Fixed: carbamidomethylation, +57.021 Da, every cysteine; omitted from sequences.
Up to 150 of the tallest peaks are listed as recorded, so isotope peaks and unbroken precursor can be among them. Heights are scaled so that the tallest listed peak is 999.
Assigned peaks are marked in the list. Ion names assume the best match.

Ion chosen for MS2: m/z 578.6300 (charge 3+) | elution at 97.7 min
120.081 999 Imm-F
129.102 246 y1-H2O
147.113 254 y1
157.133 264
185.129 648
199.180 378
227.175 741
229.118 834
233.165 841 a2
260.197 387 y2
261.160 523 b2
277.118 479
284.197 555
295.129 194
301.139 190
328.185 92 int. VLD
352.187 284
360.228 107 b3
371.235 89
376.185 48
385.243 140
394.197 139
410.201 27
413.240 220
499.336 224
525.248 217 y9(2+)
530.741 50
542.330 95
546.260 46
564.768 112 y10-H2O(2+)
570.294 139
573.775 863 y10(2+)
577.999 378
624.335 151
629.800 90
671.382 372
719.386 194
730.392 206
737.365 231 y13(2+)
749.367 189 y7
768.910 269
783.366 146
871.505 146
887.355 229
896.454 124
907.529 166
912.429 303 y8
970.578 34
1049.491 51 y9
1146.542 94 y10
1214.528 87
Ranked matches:
1. FLVLDPHYTGSEDIK | very high
Modifications: none; Formula: C80H120N18O25; Theoretical neutral mass: 1732.8672 Da; Matched intensity: 40%; Bonds covered: 8 of 14; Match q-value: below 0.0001; From protein: Ufm1-specific protease (odr-8, Q94218); Organism: Caenorhabditis elegans; Neutral mass: 1732.868 Da; Order not shown by the fragments: F1-L2, L4-D5, T9-D13

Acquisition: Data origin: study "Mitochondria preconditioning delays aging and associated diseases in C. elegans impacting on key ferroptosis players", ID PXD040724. Taxonomy: Caenorhabditis elegans. The sample: material: whole worms; extract: tryptic digest of worm lysate. Proteolysis was carried out with trypsin. The instrument in this experiment was Q Exactive.